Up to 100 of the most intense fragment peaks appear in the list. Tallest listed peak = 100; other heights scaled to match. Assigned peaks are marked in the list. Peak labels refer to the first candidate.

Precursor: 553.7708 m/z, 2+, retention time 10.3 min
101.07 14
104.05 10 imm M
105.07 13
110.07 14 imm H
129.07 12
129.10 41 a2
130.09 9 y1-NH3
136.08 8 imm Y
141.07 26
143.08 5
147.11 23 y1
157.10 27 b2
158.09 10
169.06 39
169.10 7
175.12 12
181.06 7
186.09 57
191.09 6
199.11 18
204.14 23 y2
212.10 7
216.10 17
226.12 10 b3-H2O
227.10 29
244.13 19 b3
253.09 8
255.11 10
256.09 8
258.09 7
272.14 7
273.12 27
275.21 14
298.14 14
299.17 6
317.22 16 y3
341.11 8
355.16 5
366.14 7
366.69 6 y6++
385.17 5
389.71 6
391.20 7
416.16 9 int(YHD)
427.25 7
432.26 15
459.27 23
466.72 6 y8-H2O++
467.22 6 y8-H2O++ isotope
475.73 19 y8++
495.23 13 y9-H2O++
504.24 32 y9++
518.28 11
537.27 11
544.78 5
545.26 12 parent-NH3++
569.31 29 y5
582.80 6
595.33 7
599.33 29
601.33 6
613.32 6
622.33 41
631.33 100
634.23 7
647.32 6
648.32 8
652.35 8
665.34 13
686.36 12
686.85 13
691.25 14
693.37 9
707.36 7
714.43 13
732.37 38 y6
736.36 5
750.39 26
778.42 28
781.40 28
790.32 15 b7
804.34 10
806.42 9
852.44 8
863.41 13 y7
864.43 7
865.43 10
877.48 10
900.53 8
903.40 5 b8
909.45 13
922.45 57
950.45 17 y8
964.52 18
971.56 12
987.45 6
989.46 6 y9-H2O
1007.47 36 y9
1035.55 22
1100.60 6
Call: VGSMYHDIGK (prob. 99%)
Elemental formula: C48H75N13O15S; Matched intensity: 30%; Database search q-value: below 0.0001; Protein's organism: Acididesulfobacillus acetoxydans; Order taken from the database: H6-D7
Probably co-isolated: ANSQPEASVLQM[Oxidation]DKK (3+), giving 186.09 -> b2 | 273.12 -> b3 | 275.21 -> y2 | 778.42 -> y6 | 877.48 -> y7 | 964.52 -> y8 | 1035.55 -> y9

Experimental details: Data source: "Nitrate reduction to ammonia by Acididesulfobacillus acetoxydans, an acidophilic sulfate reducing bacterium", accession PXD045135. Species: Acididesulfobacillus acetoxydans. Sample details: strain: DSM 29876; material: cells; medium: anoxic basal medium with glycerol and yeast extract; time: mid-exponential phase; treatment: nitrate as electron acceptor (20 mM nitrate). Digest: trypsin. The instrument in this experiment was Orbitrap Exploris 480; ions were fragmented by HCD.